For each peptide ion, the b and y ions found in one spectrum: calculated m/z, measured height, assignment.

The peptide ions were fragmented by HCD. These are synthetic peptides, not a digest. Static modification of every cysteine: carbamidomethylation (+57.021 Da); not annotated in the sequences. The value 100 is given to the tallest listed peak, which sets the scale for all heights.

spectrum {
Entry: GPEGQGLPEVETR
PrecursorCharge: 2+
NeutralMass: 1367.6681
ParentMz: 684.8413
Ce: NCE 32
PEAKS
* 155.081 -> 24 (b2)
* 175.119 -> 5 (y1)
* 276.167 -> 17 (y2)
* 284.124 -> 24 (b3)
* 341.146 -> 6 (b4)
* 365.690 -> 2 (y6^2)
* 405.209 -> 6 (y3)
* 469.204 -> 6 (b5)
* 504.278 -> 10 (y4)
* 526.226 -> 3 (b6)
* 633.320 -> 2 (y5)
* 639.310 -> 5 (b7)
* 656.331 -> 4 (y12^2)
* 730.373 -> 100 (y6)
* 843.457 -> 11 (y7)
* 900.479 -> 55 (y8)
* 964.473 -> 1 (b10)
* 1028.537 -> 10 (y9)
* 1085.559 -> 30 (y10)
* 1214.601 -> 11 (y11)
}

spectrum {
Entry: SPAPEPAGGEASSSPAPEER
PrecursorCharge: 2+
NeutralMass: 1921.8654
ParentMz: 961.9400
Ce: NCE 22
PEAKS
* 175.119 -> 5 (y1)
* 185.092 -> 6 (b2)
* 256.129 -> 13 (b3)
* 304.162 -> 5 (y2)
* 482.225 -> 32 (b5)
* 530.257 -> 14 (y4)
* 650.314 -> 7 (b7)
* 698.347 -> 12 (y6)
* 721.331 -> 22 (y15^2)
* 785.379 -> 6 (y7)
* 834.379 -> 100 (y17^2)
* 869.898 -> 46 (y18^2)
* 872.411 -> 4 (y8)
* 893.400 -> 6 (b10)
* 959.443 -> 6 (y9)
* 964.437 -> 4 (b11)
* 1030.480 -> 4 (y10)
* 1159.523 -> 4 (y11)
* 1216.544 -> 3 (y12)
* 1225.533 -> 4 (b14)
* 1273.566 -> 12 (y13)
* 1393.623 -> 5 (b16)
* 1441.655 -> 29 (y15)
* 1667.751 -> 5 (y17)
}

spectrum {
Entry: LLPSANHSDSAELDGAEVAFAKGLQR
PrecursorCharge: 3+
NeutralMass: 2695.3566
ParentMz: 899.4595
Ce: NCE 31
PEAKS
* 175.119 -> 78 (y1)
* 227.175 -> 43 (b2)
* 301.193 -> 18 (y5^2)
* 410.245 -> 16 (y7^2)
* 445.764 -> 25 (y8^2)
* 473.283 -> 72 (y4)
* 495.298 -> 21 (y9^2)
* 601.378 -> 49 (y5)
* 623.849 -> 17 (y12^2)
* 672.415 -> 57 (y6)
* 754.355 -> 24 (b15^2)
* 789.873 -> 15 (b16^2)
* 819.484 -> 81 (y7)
* 881.460 -> 13 (y17^2)
* 890.521 -> 100 (y8)
* 939.447 -> 21 (b19^2)
* 982.490 -> 20 (y19^2)
* 989.589 -> 43 (y9)
* 1048.500 -> 15 (b21^2)
* 1118.632 -> 51 (y10)
* 1222.570 -> 27 (b12)
* 1246.690 -> 17 (y12)
* 1361.717 -> 21 (y13)
}

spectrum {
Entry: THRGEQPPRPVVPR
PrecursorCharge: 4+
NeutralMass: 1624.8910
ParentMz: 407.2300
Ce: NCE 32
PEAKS
* 136.589 -> 1 (y2^2)
* 175.119 -> 7 (y1)
* 186.124 -> 1 (y3^2)
* 198.111 -> 2 (b3^2)
* 226.622 -> 3 (b4^2)
* 239.114 -> 5 (b2)
* 272.172 -> 13 (y2)
* 274.177 -> 1 (y7^3)
* 284.184 -> 4 (y5^2)
* 291.143 -> 7 (b5^2)
* 306.527 -> 6 (y8^3)
* 353.853 -> 2 (b9^3)
* 355.172 -> 13 (b6^2)
* 362.235 -> 4 (y6^2)
* 371.240 -> 6 (y3)
* 386.204 -> 1 (b10^3)
* 395.215 -> 1 (b3)
* 403.699 -> 2 (b7^2)
* 410.761 -> 36 (y7^2)
* 419.227 -> 1 (b11^3)
* 452.225 -> 3 (b8^2)
* 452.236 -> 3 (b4)
* 459.288 -> 100 (y8^2)
* 463.269 -> 34 (y12^3)
* 470.309 -> 4 (y4)
* 508.955 -> 73 (y13^3)
* 523.317 -> 11 (y9^2)
* 530.276 -> 1 (b9^2)
* 567.361 -> 28 (y5)
* 581.279 -> 11 (b5)
* 587.838 -> 2 (y10^2)
* 616.349 -> 9 (y11^2)
* 628.336 -> 5 (b11^2)
* 677.871 -> 1 (b12^2)
* 709.338 -> 6 (b6)
}

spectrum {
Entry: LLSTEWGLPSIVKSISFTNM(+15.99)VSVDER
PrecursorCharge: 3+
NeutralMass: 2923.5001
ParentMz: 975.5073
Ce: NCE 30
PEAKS
* 175.119 -> 33 (y1)
* 227.175 -> 56 (b2)
* 304.162 -> 75 (y2)
* 314.207 -> 15 (b3)
* 419.188 -> 16 (y3)
* 518.257 -> 4 (y4)
* 544.298 -> 5 (b5)
* 605.289 -> 35 (y5)
* 704.357 -> 17 (y6)
* 787.398 -> 20 (b7)
* 851.393 -> 12 (y7)
* 864.435 -> 28 (y15^2)
* 900.483 -> 7 (b8)
* 964.493 -> 6 (y17^2)
* 965.436 -> 22 (y8)
* 1013.020 -> 100 (y18^2)
* 1066.483 -> 32 (y9)
* 1069.562 -> 19 (y19^2)
* 1098.073 -> 51 (y20^2)
* 1111.082 -> 12 (b20^2)
* 1160.616 -> 11 (b21^2)
* 1191.112 -> 54 (y21^2)
* 1213.552 -> 22 (y10)
* 1255.633 -> 12 (y22^2)
* 1300.584 -> 52 (y11)
* 1349.673 -> 40 (y24^2)
* 1413.668 -> 13 (y12)
* 1500.700 -> 28 (y13)
* 1628.795 -> 7 (y14)
}

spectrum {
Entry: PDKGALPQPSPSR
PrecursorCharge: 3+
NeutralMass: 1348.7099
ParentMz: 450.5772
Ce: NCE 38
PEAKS
* 175.119 -> 18 (y1)
* 213.087 -> 8 (b2)
* 272.148 -> 6 (y5^2)
* 341.182 -> 10 (b3)
* 359.204 -> 21 (y3)
* 441.246 -> 4 (y8^2)
* 446.236 -> 13 (y4)
* 469.241 -> 12 (b5)
* 543.289 -> 100 (y5)
* 582.325 -> 22 (b6)
* 671.347 -> 5 (y6)
* 768.400 -> 3 (y7)
}

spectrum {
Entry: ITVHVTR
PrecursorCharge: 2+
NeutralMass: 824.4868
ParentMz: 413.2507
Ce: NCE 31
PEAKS
* 175.119 -> 11 (y1)
* 215.139 -> 15 (b2)
* 256.651 -> 100 (y4^2)
* 276.167 -> 12 (y2)
* 306.185 -> 23 (y5^2)
* 356.709 -> 24 (y6^2)
* 375.235 -> 42 (y3)
* 451.266 -> 2 (b4)
* 512.294 -> 71 (y4)
* 550.335 -> 1 (b5)
* 611.362 -> 44 (y5)
* 712.410 -> 37 (y6)
}

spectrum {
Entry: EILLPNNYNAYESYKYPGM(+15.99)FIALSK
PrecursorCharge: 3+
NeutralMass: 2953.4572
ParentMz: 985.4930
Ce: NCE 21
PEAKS
* 147.113 -> 1 (y1)
* 234.145 -> 1 (y2)
* 243.134 -> 29 (b2)
* 347.229 -> 1 (y3)
* 356.218 -> 86 (b3)
* 418.266 -> 1 (y4)
* 469.302 -> 30 (b4)
* 490.268 -> 1 (y9^2)
* 531.350 -> 1 (y5)
* 566.355 -> 1 (b5)
* 571.799 -> 1 (y10^2)
* 635.847 -> 1 (y11^2)
* 678.419 -> 1 (y6)
* 680.398 -> 1 (b6)
* 717.378 -> 1 (y12^2)
* 760.895 -> 1 (y13^2)
* 794.441 -> 1 (b7)
* 825.416 -> 1 (y14^2)
* 882.475 -> 1 (y8)
* 906.944 -> 1 (b15^2)
* 906.948 -> 1 (y15^2)
* 942.466 -> 1 (y16^2)
* 957.504 -> 1 (b8)
* 979.528 -> 4 (y9)
* 988.475 -> 1 (b16^2)
* 999.487 -> 1 (y17^2)
* 1081.019 -> 2 (y18^2)
* 1138.041 -> 1 (y19^2)
* 1139.030 -> 1 (b19^2)
* 1142.584 -> 1 (b10)
* 1142.591 -> 1 (y10)
* 1195.062 -> 2 (y20^2)
* 1212.564 -> 3 (b20^2)
* 1243.589 -> 100 (y21^2)
* 1270.686 -> 1 (y11)
* 1300.130 -> 8 (y22^2)
* 1356.672 -> 4 (y23^2)
* 1433.750 -> 1 (y12)
* 1520.782 -> 1 (y13)
* 1521.722 -> 1 (b13)
* 1649.824 -> 1 (y14)
}

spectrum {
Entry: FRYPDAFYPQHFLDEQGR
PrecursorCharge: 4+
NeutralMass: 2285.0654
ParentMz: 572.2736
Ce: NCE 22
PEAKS
* 175.119 -> 1 (y1)
* 304.177 -> 1 (b2)
* 340.164 -> 3 (b5^2)
* 360.199 -> 1 (y3)
* 375.682 -> 6 (b6^2)
* 409.535 -> 13 (y10^3)
* 449.216 -> 10 (b7^2)
* 463.890 -> 9 (y11^3)
* 467.240 -> 1 (b3)
* 489.242 -> 2 (y4)
* 501.244 -> 4 (y8^2)
* 512.913 -> 3 (y12^3)
* 530.748 -> 13 (b8^2)
* 564.293 -> 3 (b4)
* 565.273 -> 2 (y9^2)
* 604.269 -> 2 (y5)
* 613.799 -> 100 (y10^2)
* 679.320 -> 5 (b5)
* 695.331 -> 30 (y11^2)
* 717.353 -> 1 (y6)
* 750.357 -> 14 (b6)
* 768.865 -> 8 (y12^2)
* 785.367 -> 1 (b12^2)
* 804.384 -> 2 (y13^2)
* 864.421 -> 2 (y7)
* 897.425 -> 19 (b7)
* 899.423 -> 3 (b14^2)
* 1001.480 -> 2 (y8)
* 1060.489 -> 2 (b8)
}

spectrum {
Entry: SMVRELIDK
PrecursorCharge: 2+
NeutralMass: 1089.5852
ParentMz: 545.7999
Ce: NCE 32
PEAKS
* 147.113 -> 75 (y1)
* 219.080 -> 18 (b2)
* 262.140 -> 100 (y2)
* 302.150 -> 2 (b5^2)
* 318.148 -> 2 (b3)
* 358.692 -> 3 (b6^2)
* 375.224 -> 14 (y3)
* 415.234 -> 1 (b7^2)
* 436.764 -> 6 (y7^2)
* 472.747 -> 1 (b8^2)
* 474.249 -> 8 (b4)
* 488.308 -> 6 (y4)
* 502.284 -> 6 (y8^2)
* 603.292 -> 20 (b5)
* 617.350 -> 4 (y5)
* 716.376 -> 62 (b6)
* 773.452 -> 7 (y6)
* 829.460 -> 87 (b7)
* 872.520 -> 20 (y7)
* 944.487 -> 97 (b8)
* 1003.560 -> 1 (y8)
}

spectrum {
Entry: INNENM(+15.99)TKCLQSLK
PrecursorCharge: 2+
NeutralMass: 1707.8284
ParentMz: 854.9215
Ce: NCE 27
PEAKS
* 147.113 -> 16 (y1)
* 260.197 -> 18 (y2)
* 342.177 -> 12 (b3)
* 347.229 -> 49 (y3)
* 475.287 -> 21 (y4)
* 741.358 -> 100 (y12^2)
* 748.402 -> 37 (y6)
* 798.379 -> 52 (y13^2)
* 977.545 -> 17 (y8)
* 1234.555 -> 14 (b10)
* 1238.623 -> 16 (y10)
}

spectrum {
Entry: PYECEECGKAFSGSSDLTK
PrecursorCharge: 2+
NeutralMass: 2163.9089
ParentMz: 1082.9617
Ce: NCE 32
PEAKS
* 147.113 -> 37 (y1)
* 248.160 -> 80 (y2)
* 261.123 -> 93 (b2)
* 361.245 -> 54 (y3)
* 390.166 -> 100 (b3)
* 476.271 -> 31 (y4)
* 550.197 -> 39 (b4)
* 563.304 -> 31 (y5)
* 650.336 -> 24 (y6)
* 679.239 -> 42 (b5)
* 707.357 -> 50 (y7)
* 794.389 -> 80 (y8)
* 808.282 -> 43 (b6)
* 845.330 -> 4 (b15^2)
* 888.382 -> 28 (y16^2)
* 902.843 -> 43 (b16^2)
* 941.457 -> 66 (y9)
* 952.904 -> 33 (y17^2)
* 959.385 -> 7 (b17^2)
* 968.312 -> 22 (b7)
* 1012.495 -> 99 (y10)
* 1025.334 -> 12 (b8)
* 1034.435 -> 28 (y18^2)
* 1140.589 -> 23 (y11)
* 1153.429 -> 35 (b9)
* 1197.611 -> 54 (y12)
* 1224.466 -> 30 (b10)
* 1357.642 -> 48 (y13)
* 1371.534 -> 20 (b11)
* 1458.566 -> 7 (b12)
* 1486.684 -> 33 (y14)
* 1515.588 -> 7 (b13)
* 1602.620 -> 5 (b14)
* 1615.727 -> 19 (y15)
* 1775.757 -> 16 (y16)
* 1804.679 -> 11 (b16)
* 1904.800 -> 7 (y17)
}

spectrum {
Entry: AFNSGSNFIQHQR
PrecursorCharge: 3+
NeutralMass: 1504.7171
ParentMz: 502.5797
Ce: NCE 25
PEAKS
* 175.119 -> 1 (y1)
* 219.113 -> 14 (b2)
* 303.178 -> 3 (y2)
* 333.156 -> 2 (b3)
* 341.193 -> 1 (y5^2)
* 414.727 -> 1 (y6^2)
* 420.188 -> 1 (b4)
* 440.236 -> 4 (y3)
* 471.749 -> 2 (y7^2)
* 515.265 -> 4 (y8^2)
* 543.776 -> 19 (y9^2)
* 568.295 -> 7 (y4)
* 587.292 -> 34 (y10^2)
* 644.313 -> 100 (y11^2)
* 681.379 -> 4 (y5)
* 717.847 -> 5 (y12^2)
* 828.448 -> 2 (y6)
* 942.490 -> 2 (y7)
* 1029.522 -> 1 (y8)
* 1086.544 -> 1 (y9)
}